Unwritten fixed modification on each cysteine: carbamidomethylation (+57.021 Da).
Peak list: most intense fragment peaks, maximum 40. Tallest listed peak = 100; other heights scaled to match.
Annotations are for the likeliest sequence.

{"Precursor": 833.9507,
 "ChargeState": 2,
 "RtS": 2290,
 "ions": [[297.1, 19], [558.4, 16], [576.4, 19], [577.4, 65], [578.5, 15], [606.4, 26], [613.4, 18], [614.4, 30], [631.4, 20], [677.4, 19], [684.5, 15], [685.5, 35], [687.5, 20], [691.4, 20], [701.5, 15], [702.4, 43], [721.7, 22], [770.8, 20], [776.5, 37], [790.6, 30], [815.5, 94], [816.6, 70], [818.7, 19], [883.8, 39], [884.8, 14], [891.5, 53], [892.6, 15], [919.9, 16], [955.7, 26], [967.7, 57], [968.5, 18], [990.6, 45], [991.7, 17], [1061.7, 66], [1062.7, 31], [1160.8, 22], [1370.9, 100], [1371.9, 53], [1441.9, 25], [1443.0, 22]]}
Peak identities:
* 297.1 = b3
* 577.4 = y5
* 606.4 = b6
* 677.4 = b7
* 691.4 = y6
* 721.7 = y14++
* 776.5 = b8
* 790.6 = y7
* 891.5 = y8
* 892.6 = y8 isotope
* 990.6 = y9
* 991.7 = y9 isotope
* 1061.7 = y10
* 1062.7 = y10 isotope
* 1160.8 = y11
* 1370.9 = y13
* 1371.9 = y13 isotope
* 1441.9 = y14
* 1443.0 = y14 isotope
Putative IDs:
* PQAPIVAVTVNDSISR (confidence 99%)
Modified residues: none | Formula: C72H123N21O24 | Calculated monoisotopic mass: 1665.9050 Da | Precursor mass error: -10.9 ppm | Bond coverage: 9 of 15 | Protein: Pyruvate kinase (pyk, P80885) | Protein positions: 394-409 | Protein's organism: Bacillus subtilis | Residues the ladder does not order: P1-Q2, P4-I5, D12-R16

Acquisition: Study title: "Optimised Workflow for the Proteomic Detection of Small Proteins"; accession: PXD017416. Biological source: Bacillus subtilis subsp. subtilis str. 168. Sample details: strain: 168 trp+; material: cells (intracellular proteins); extract: Arg-C digest; method: LTQ Orbitrap Elite, CID. Method used for fragmentation: CID. Fragments were measured at unit resolution, so match them within 0.5 m/z.